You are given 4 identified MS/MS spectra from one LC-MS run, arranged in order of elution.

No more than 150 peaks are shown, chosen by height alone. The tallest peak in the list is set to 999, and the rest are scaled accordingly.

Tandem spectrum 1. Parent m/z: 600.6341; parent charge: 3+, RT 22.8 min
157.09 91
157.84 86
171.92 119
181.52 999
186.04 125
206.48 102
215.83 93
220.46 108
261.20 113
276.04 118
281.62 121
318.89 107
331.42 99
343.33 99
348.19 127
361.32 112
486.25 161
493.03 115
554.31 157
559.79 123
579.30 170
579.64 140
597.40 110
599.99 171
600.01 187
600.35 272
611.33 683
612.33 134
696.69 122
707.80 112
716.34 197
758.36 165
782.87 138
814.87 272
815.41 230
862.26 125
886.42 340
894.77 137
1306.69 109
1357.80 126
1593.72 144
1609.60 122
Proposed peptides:
#1 NMKDVQVVGAM(ox)GPPGGAR | high
Modifications: oxidation on M11
Precursor error: -0.8 ppm
Bonds covered: 7 of 17
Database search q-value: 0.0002
Ion assignments: 486.25 b9^2, 554.31 y6, 579.30 p-64^3, 579.64 p-64^3+i, 611.33 y7, 612.33 y7+i, 716.34 b6, 758.36 y8, 815.41 b7, 886.42 y10

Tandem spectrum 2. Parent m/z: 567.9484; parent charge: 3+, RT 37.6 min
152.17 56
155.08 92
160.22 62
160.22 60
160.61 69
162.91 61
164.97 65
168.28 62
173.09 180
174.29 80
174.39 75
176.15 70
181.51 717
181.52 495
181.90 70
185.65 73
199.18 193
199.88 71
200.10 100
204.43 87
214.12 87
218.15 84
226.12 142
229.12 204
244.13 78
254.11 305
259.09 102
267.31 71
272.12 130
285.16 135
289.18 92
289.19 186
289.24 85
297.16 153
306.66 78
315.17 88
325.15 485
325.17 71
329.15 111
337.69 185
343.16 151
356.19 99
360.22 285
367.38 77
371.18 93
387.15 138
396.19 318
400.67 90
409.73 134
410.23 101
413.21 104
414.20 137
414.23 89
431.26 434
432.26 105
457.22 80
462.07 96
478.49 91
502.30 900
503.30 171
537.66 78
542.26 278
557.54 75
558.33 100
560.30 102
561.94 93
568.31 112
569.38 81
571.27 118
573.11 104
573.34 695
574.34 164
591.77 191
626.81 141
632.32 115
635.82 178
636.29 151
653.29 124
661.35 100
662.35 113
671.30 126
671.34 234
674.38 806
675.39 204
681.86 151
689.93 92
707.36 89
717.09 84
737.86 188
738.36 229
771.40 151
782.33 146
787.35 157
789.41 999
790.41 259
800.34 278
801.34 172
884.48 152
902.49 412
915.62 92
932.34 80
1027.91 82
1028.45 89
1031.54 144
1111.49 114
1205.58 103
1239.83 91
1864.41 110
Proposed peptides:
#1 EAAAAQEELDTAAAAAAK | very high
Modifications: none
Precursor error: +1.0 ppm
Bonds covered: 14 of 17
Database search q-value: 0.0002
Ion assignments: 173.09 a2, 200.10 int AQ, 214.12 int AAA, 218.15 y2, 229.12 int LD, 244.13 a3, 254.11 b3-18, 259.09 int EE, 272.12 b3, 285.16 int AAAA, 289.19 y3, 315.17 a4, 325.15 b4-18, 329.15 int AQE, 337.69 y8^2, 343.16 b4, 360.22 y4, 387.15 int QEE, 396.19 b5-18, 414.20 b5, 414.23 y5-17, 431.26 y5, 432.26 y5+i, 502.30 y6, 503.30 y6+i, 542.26 b6, 561.94 p-18^3, 573.34 y7, 574.34 y7+i, 635.82 y13-18^2, 653.29 b7-18, 671.30 b7, 671.34 y14-18^2, 674.38 y8, 675.39 y8+i, 771.40 y9-18, 782.33 b8-18, 789.41 y9, 790.41 y9+i, 800.34 b8, 801.34 b8+i, 884.48 y10-18, 902.49 y10, 1028.45 b10, 1031.54 y11, 1111.49 b11-18

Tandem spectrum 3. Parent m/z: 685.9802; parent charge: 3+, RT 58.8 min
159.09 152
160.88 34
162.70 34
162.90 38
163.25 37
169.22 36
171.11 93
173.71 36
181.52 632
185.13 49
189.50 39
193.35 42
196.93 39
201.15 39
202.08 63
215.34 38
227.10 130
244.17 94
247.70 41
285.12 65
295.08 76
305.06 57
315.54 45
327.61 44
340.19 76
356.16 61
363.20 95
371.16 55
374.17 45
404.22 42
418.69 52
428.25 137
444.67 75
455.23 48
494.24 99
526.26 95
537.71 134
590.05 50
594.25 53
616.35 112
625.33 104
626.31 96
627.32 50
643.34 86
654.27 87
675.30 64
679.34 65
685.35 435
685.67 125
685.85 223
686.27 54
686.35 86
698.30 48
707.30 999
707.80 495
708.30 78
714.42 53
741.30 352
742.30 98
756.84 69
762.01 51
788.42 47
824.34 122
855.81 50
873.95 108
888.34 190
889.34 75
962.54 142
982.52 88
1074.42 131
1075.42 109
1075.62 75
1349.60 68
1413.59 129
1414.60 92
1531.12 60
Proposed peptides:
#1 GIASNTVPELWM(ox)SC(cam)MSTR | very high
Modifications: oxidation on M12 and carbamidomethylation on C14
Precursor error: -1.7 ppm
Bonds covered: 10 of 17
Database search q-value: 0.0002
Ion assignments: 159.09 Imm-W, 171.11 b2, 185.13 int IA, 202.08 int SN, 227.10 int PE, 340.19 int PEL, 363.20 y3, 371.16 y6^2, 374.17 int ASNT, 444.67 y7^2, 494.24 y4, 526.26 b6-18, 537.71 y8^2, 594.25 y9^2, 625.33 b7-18, 626.31 b7-17, 627.32 b7-17+i, 643.34 b7, 654.27 y5, 675.30 y11-64^2, 698.30 y11-18^2, 707.30 y11^2, 707.80 y11^2+i, 708.30 y11^2+2i, 741.30 y6, 742.30 y6+i, 756.84 y12^2, 824.34 y7-64, 888.34 y7, 889.34 y7+i, 982.52 b10, 1074.42 y8, 1075.42 y8+i, 1349.60 y11-64, 1413.59 y11, 1414.60 y11+i

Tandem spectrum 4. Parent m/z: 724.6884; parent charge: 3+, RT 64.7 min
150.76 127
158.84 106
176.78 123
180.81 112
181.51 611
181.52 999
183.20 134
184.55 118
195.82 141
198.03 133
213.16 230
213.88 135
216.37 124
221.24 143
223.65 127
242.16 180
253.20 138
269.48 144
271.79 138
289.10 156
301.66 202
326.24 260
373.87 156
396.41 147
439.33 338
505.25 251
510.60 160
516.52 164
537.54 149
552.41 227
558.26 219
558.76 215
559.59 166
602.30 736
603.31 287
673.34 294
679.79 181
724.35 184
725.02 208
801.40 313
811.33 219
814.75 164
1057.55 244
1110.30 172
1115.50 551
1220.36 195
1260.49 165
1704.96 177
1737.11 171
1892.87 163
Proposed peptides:
#1 VLLLLGC(cam)C(cam)QPGC(cam)GAAPGSWR | high
Modifications: carbamidomethylation on C7, carbamidomethylation on C8 and carbamidomethylation on C12
Precursor error: -0.2 ppm
Bonds covered: 9 of 19
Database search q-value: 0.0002
Ion assignments: 213.16 b2, 289.10 int C(cam)GA, 301.66 y5^2, 326.24 b3, 439.33 b4, 505.25 y4, 552.41 b5, 558.26 y11^2, 558.76 y11^2+i, 602.30 y5, 603.31 y5+i, 673.34 y6, 801.40 y8, 1057.55 b9, 1115.50 y11

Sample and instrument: Source species: Chlamydomonas reinhardtii. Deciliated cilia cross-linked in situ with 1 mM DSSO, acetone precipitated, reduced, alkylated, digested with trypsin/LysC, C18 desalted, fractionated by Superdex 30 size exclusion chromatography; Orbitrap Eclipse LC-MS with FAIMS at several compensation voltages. Sample conditions: strain: CC-4422 (dhc1b-3, mt+); genotype: dhc1b-3 temperature-sensitive dynein-2 heavy chain mutant; material: cilia; treatment: 34 °C for 10 hours, in situ DSSO cross-linking; medium: Tris-acetate-phosphate (TAP); extract: DSSO cross-linked peptides, size exclusion chromatography fraction; fraction: SEC C4. Proteolytic enzyme: trypsin. Acquisition instrument: Orbitrap Eclipse.